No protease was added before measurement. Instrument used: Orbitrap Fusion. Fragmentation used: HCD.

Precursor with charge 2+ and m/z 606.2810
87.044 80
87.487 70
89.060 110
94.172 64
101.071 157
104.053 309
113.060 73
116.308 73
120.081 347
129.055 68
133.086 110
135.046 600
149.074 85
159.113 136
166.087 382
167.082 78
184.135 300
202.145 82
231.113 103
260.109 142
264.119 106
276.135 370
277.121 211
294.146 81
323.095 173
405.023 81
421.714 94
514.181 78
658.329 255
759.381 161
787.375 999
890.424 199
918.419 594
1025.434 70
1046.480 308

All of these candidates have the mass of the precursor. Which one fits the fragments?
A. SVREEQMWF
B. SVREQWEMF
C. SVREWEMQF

C
Ion matches (b and y): 3 for A, 3 for B and 7 for C.

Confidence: secure
What each peak is:
y(1) 166.09
y(2) 294.15
y(7) 1025.43
b(5) 658.33
b(6) 787.38
b(7) 918.42
b(8) 1046.48
y(2)-H2O 276.14
y(2)-NH3 277.12
a(2) 159.11
a(6) 759.38
a(7) 890.42
internal-MQ 260.11
imm. Q 101.07
imm. M 104.05
imm. F 120.08